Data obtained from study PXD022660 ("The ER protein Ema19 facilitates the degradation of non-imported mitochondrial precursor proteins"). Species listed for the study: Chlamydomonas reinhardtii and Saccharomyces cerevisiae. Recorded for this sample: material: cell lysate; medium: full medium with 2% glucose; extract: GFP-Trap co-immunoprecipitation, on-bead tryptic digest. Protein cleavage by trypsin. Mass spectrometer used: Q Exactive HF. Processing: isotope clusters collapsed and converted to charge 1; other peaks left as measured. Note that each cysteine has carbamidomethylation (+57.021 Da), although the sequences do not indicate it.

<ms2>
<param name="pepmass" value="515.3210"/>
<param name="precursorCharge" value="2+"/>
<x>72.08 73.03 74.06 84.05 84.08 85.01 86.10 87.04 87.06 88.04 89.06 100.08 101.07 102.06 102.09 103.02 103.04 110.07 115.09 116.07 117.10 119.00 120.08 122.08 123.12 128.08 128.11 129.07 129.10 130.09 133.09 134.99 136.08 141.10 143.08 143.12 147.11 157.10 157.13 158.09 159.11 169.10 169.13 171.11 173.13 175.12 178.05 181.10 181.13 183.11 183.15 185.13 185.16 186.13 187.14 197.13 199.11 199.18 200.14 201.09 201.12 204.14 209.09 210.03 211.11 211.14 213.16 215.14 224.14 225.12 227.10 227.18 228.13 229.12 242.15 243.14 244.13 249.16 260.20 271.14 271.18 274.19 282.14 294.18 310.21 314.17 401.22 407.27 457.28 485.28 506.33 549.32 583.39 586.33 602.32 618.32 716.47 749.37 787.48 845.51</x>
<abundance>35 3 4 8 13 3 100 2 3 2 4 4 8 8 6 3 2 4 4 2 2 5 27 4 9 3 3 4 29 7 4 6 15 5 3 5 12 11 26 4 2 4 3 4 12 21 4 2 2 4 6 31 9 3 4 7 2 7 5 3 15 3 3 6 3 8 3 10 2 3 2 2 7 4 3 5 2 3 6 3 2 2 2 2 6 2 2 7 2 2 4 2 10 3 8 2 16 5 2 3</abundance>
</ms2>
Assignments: immonium V at 72.08, immonium E-H2O at 84.05, immonium K-NH3 at 84.08, immonium L/I at 86.10, immonium E at 102.06, immonium F at 120.08, y1-H2O at 129.10, y1-NH3 at 130.09, y1 at 147.11, a2 at 157.13, b2 at 185.13, y2 at 260.20, y5(2+) at 310.21, b3 at 314.17, y3 at 407.27, internal-PIVF at 457.28, y4 at 506.33, y6 at 716.47, y7 at 845.51
Candidate: LAEPIVFLK [very high, 99%]
PTMs: none; Molecular formula: C51H84N10O12; Calculated mass: 1028.6270 Da; Error: +0.4 ppm; Bond coverage: 7 of 8; Species: Saccharomyces cerevisiae; Observed mass: 1028.627 Da; Order taken from the database: L1-A2